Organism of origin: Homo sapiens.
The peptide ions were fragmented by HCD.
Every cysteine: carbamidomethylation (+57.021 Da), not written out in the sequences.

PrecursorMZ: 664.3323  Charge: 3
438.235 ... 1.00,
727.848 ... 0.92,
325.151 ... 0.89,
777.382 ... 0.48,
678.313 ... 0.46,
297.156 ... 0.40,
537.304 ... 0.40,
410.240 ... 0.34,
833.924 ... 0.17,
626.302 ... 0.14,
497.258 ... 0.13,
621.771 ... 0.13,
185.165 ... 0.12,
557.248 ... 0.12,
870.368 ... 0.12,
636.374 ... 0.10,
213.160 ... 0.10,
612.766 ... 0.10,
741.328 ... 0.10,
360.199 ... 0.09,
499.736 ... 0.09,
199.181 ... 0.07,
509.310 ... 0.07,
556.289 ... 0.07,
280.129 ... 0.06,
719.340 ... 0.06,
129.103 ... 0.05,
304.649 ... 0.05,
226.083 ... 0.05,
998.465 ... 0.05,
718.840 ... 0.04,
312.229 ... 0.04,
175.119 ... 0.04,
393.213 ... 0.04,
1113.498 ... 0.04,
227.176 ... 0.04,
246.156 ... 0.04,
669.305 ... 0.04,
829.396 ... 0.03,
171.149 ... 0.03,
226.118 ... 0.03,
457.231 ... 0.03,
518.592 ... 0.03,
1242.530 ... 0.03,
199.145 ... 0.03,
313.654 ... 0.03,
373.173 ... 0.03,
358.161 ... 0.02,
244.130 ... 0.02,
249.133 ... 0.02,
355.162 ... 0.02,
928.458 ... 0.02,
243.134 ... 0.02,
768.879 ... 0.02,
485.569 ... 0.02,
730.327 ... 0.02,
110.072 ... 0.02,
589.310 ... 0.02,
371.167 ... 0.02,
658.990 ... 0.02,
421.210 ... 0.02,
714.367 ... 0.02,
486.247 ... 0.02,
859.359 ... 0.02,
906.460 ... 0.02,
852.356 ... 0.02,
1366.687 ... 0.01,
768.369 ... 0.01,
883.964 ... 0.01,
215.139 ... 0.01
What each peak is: immonium H at 110.072; VV-CO internal at 171.149; y1 at 175.119; VL-CO internal at 185.165; VV internal at 199.145; VL internal at 213.160; LE-CO internal at 215.139; b2 at 226.083; LE internal at 243.134; DK internal at 244.130; y2 at 246.156; y4++ at 249.133; a3 at 297.156; y5-H2O++ at 304.649; VLV internal at 312.229; y5++ at 313.654; b3 at 325.151; EDK-H2O internal at 355.162; LED internal at 358.161; y3 at 360.199; y6++ at 371.167; EDK internal at 373.173; a4 at 410.240; b4-NH3 at 421.210; b4 at 438.235; VLED internal at 457.231; y4 at 497.258; y8++ at 499.736; a5 at 509.310; b5 at 537.304; y14+++ at 556.289; y9++ at 557.248; y15+++ at 589.310; y10-H2O++ at 612.766; y10++ at 621.771; y5 at 626.302; b6 at 636.374; y11-H2O++ at 669.305; y11++ at 678.313; y12-H2O++ at 718.840; y12-NH3++ at 719.340; y12++ at 727.848; y6 at 741.328; y13-H2O++ at 768.369; y13++ at 777.382; y14++ at 833.924; y7-H2O at 852.356; y7 at 870.368; y8 at 998.465; y9 at 1113.498; y10 at 1242.530
Possible sequences:
* [-17.0265]-QNVLVVLEDKEDEHNAR | 99%
Mods: cyclisation to pyroglutamate on the N-terminus
Chemical formula: C84H135N25O31
Calculated mass: 1989.9756 Da
Precursor error: -0.3 ppm
Explained intensity: 93%
Protein match: KN motif and ankyrin repeat domain-containing protein 4 (KANK4, Q5T7N3)